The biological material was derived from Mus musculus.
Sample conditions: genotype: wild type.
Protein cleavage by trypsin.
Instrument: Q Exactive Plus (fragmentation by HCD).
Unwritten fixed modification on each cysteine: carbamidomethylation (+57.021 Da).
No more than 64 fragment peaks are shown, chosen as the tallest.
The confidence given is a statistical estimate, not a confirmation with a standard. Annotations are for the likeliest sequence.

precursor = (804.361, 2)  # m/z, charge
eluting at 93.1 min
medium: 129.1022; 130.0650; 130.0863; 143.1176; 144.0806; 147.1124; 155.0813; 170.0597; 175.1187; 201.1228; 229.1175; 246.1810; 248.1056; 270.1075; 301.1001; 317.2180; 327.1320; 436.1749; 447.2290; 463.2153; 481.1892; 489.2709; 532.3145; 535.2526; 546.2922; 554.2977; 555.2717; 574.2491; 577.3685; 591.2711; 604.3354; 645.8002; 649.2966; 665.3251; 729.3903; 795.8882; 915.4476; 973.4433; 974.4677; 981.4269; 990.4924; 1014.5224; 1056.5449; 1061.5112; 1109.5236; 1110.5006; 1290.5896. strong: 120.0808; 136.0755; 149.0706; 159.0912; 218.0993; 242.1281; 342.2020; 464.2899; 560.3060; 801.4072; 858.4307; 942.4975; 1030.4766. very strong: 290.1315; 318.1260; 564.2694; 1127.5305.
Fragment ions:
129.1022 y1-H2O
130.0863 y1-NH3
136.0755 immonium Y
147.1124 y1
155.0813 int. PG
159.0912 immonium W
270.1075 int. PGD
290.1315 a2
318.1260 b2
463.2153 y4
481.1892 b3
564.2694 y11 2+
574.2491 y5-NH3
591.2711 y5
645.8002 y12 2+
801.4072 y7
858.4307 y8
1030.4766 y10
1109.5236 y11-H2O
1110.5006 y11-NH3
1127.5305 y11
1290.5896 y12
Match: WMYPGDGPLQSNDK (prob. 99%)
Theoretical neutral mass: 1606.7086 Da | Bond coverage: 8 of 13 | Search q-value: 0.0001 | Source protein: Rabphilin-3A (Rph3a, P47708) | Location: 9-22 | Taxon: Mus musculus | Precursor neutral mass: 1606.707 Da